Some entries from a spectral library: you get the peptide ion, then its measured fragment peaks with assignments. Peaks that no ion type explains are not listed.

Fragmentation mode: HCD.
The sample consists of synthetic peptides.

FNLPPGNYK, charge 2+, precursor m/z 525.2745
120.081 Th, 74.6 [F immonium]
129.102 Th, 7.0 [y1-H2O]
130.086 Th, 4.3 [y1-NH3]
136.076 Th, 4.5 [Y immonium]
147.113 Th, 8.0 [y1]
200.139 Th, 5.3 [int(NL-CO)]
228.134 Th, 5.3 [int(NL)]
234.124 Th, 12.2 [a2]
245.092 Th, 25.9 [b2-NH3]
262.119 Th, 88.0 [b2]
269.125 Th, 10.7 [int(PGN)]
310.177 Th, 5.5 [y2]
338.177 Th, 12.9 [y6++]
366.176 Th, 7.2 [int(PPGN)]
424.220 Th, 4.1 [y3]
432.188 Th, 5.2 [int(PGNY)]
481.241 Th, 8.1 [y4]
529.240 Th, 6.1 [int(PPGNY)]
561.267 Th, 3.5 [y5-NH3]
578.293 Th, 50.7 [y5]
675.346 Th, 100.0 [y6]
788.431 Th, 7.2 [y7]
Estimated probability: 99%

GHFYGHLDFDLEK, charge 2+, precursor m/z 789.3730
110.071 Th, 13.8 [H immonium]
129.102 Th, 9.9 [y1-H2O]
130.086 Th, 10.4 [y1-NH3]
147.113 Th, 12.3 [y1]
167.093 Th, 27.5 [a2]
195.088 Th, 100.0 [b2]
258.145 Th, 12.9 [y2-H2O]
276.155 Th, 7.6 [y2]
324.145 Th, 8.6 [b3-H2O]
342.156 Th, 33.6 [b3]
358.151 Th, 9.6 [int(YGH)]
378.129 Th, 6.2 [int(DFD)]
389.238 Th, 6.6 [y3]
423.198 Th, 5.8 [int(GHLD)]
464.208 Th, 5.1 [b8++]
477.226 Th, 7.7 [a4]
491.211 Th, 4.3 [int(LDFD)]
505.220 Th, 8.8 [b4]
595.258 Th, 7.9 [b10++]
651.336 Th, 7.1 [y5]
671.304 Th, 5.9 [a6]
699.300 Th, 6.0 [b6]
766.363 Th, 6.1 [y6]
879.446 Th, 4.6 [y7]
927.417 Th, 5.4 [b8]
1073.521 Th, 5.3 [y9]
1189.503 Th, 5.4 [b10]
1236.589 Th, 4.6 [y10]
Estimated probability: 99%

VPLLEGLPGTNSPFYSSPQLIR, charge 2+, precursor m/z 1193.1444
169.133 Th, 13.2 [a2]
175.119 Th, 10.2 [y1]
183.149 Th, 24.8 [int(PL-CO)]
197.128 Th, 37.1 [b2]
211.144 Th, 50.3 [int(PL)]
243.134 Th, 10.3 [int(LE)]
292.204 Th, 6.7 [b3-H2O]
300.155 Th, 23.5 [int(LEG)]
310.212 Th, 28.1 [b3]
324.229 Th, 36.1 [int(PLL)]
395.302 Th, 9.9 [a4]
423.295 Th, 14.1 [b4]
453.269 Th, 19.7 [int(PLLE)]
510.291 Th, 25.5 [int(PLLEG)]
552.340 Th, 6.5 [b5]
581.363 Th, 10.6 [a6]
609.360 Th, 29.7 [b6]
623.376 Th, 15.0 [int(PLLEGL)]
626.398 Th, 20.2 [y5]
694.452 Th, 24.8 [a7]
713.434 Th, 14.8 [y6]
722.440 Th, 6.8 [b7]
800.462 Th, 18.8 [y7]
963.529 Th, 10.8 [y8]
1207.646 Th, 39.2 [y10]
1294.680 Th, 13.0 [y11]
1408.720 Th, 9.8 [y12]
1646.819 Th, 10.2 [y15-NH3]
1663.845 Th, 100.0 [y15]
Estimated probability: 99%

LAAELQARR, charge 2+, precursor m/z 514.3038
112.087 Th, 15.7 [R-NH3 immonium]
157.134 Th, 60.3 [a2]
175.119 Th, 100.0 [y1]
185.128 Th, 86.6 [b2]
201.087 Th, 15.8 [int(AE)]
256.166 Th, 28.6 [b3]
322.204 Th, 69.4 [y5++]
357.211 Th, 11.6 [a4]
385.204 Th, 28.1 [b4]
386.727 Th, 10.8 [y6++]
422.243 Th, 50.0 [y7++]
457.763 Th, 56.7 [y8++]
505.302 Th, 27.3 [parent-H2O++]
505.793 Th, 58.4 [parent-NH3++]
530.315 Th, 16.5 [y4]
626.372 Th, 40.5 [y5-NH3]
643.403 Th, 18.0 [y5]
755.414 Th, 31.9 [y6-NH3]
826.454 Th, 68.7 [y7-NH3]
843.484 Th, 16.6 [y7]
853.489 Th, 40.9 [b8]
897.490 Th, 37.8 [y8-NH3]
Estimated probability: 99%